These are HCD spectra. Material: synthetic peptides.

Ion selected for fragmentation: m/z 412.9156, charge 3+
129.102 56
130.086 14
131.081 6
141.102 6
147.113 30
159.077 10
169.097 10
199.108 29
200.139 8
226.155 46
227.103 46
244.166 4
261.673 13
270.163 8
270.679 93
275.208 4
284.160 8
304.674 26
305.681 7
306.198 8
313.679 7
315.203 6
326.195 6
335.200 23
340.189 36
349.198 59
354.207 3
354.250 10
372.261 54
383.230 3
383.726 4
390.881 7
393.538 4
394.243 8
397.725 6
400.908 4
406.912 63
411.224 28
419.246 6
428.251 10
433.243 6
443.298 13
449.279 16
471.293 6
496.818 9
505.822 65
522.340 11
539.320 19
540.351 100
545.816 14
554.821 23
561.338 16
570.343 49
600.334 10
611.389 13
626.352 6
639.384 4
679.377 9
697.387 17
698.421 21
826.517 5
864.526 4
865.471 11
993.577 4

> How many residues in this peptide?
Residue count: 12.

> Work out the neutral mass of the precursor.
In daltons, 1235.725, from (m/z − 1.00728) × 3.

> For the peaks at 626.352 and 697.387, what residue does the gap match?
The spacing comes out at 71.035. That corresponds to alanine (A), residue mass 71.037.

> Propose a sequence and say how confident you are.
PELAKSAPAPKK (0.99)

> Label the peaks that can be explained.
540.351 (y5), 270.679 (y5²⁺), 505.822 (y10²⁺), 406.912 (parent-H2O³⁺), 349.198 (b7²⁺), 129.102 (y1-H2O), 372.261 (y3), 570.343 (y11²⁺), 227.103 (b2), 226.155 (int. PK), 340.189 (b3), 147.113 (y1), 199.108 (a2), 411.224 (b4), 304.674 (b6-H2O²⁺), 698.421 (y7), 539.320 (b5), 697.387 (b7), 561.338 (y11-H2O²⁺), 449.279 (y9²⁺), 130.086 (y1-NH3), 545.816 (b11²⁺), 611.389 (y6), 443.298 (y4), 865.471 (b9), 159.077 (int. SA), 354.250 (y3-H2O), 169.097 (int. AP), 496.818 (y10-H2O²⁺), 679.377 (b7-H2O), 306.198 (y6²⁺), 394.243 (int. PAPK), 270.163 (b5²⁺), 200.139 (int. AK), 313.679 (b6²⁺), 433.243 (b9²⁺), 141.102 (int. AP-CO), 397.725 (b8²⁺), 626.352 (b6), 131.081 (int. SA-CO), 826.517 (y8), 275.208 (y2), 383.230 (a4)

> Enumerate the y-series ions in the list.
y1, y2, y3, y4, y5, y6, y7, y8, y9, y10 and y11.